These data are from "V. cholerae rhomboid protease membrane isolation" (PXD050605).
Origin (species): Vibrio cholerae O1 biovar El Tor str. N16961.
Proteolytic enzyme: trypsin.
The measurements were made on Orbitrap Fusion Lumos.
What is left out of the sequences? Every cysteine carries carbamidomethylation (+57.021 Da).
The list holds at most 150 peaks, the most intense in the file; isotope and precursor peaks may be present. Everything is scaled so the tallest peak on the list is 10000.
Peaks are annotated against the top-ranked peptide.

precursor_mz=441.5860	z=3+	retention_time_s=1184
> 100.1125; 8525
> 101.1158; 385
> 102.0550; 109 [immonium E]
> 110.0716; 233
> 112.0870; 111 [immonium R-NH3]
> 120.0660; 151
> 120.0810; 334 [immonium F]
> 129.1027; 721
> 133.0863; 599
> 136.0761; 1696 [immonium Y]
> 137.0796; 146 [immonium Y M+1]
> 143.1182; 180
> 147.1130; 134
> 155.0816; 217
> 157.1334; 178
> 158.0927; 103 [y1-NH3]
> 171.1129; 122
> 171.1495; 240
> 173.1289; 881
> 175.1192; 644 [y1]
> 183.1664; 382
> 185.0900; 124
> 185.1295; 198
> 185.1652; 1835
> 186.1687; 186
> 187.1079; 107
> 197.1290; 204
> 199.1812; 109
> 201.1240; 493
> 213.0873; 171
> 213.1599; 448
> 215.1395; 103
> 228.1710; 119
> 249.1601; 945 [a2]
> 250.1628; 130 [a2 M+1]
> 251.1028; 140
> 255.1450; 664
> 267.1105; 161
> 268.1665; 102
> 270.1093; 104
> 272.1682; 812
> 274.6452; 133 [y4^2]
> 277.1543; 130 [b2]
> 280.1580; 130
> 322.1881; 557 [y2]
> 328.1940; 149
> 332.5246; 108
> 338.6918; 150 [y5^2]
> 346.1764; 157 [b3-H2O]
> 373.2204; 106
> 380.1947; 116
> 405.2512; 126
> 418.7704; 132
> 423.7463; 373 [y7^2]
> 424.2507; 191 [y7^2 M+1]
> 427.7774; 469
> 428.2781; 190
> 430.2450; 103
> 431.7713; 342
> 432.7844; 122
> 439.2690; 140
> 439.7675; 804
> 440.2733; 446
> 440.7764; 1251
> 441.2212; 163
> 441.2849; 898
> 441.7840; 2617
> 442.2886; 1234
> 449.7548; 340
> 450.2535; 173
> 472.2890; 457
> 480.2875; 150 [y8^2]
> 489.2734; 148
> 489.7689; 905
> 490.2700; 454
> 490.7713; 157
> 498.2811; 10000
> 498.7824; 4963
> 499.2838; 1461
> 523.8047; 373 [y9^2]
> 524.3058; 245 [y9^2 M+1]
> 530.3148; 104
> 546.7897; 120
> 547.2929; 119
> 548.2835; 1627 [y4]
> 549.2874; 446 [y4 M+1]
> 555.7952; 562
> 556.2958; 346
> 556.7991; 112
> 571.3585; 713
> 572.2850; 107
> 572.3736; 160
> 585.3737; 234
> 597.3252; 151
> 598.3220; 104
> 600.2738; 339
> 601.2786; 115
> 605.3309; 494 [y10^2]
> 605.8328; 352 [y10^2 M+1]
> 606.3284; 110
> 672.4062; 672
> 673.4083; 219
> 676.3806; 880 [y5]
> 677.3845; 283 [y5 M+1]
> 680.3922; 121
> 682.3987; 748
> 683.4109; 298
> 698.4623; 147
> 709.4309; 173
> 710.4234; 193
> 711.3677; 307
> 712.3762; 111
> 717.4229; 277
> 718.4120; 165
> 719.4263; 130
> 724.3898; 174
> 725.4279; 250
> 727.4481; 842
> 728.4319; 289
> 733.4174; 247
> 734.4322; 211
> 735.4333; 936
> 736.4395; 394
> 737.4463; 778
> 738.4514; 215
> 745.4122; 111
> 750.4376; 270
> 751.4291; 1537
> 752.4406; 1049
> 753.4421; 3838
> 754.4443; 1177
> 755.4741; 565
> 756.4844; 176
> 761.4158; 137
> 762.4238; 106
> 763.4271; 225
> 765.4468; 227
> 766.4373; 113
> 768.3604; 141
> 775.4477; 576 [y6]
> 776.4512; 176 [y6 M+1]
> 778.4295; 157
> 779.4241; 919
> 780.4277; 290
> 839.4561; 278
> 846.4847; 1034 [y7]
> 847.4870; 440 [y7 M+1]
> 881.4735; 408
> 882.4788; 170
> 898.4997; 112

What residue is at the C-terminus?
The residue is arginine (R).

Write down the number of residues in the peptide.
11 residues.

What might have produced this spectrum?
LYSIAVKPEFR
How sure: secure, 99%

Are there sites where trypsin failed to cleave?
No site was missed.

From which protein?
Acetyltransferase, GNAT family (VC_2332, Q9KPN4), residues 69 to 79.

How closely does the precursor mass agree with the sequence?
With a calculated m/z of 441.5871, the error comes to -2.5 ppm.

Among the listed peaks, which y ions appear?
y1, y2, y4, y5, y6, y7, y8, y9 and y10.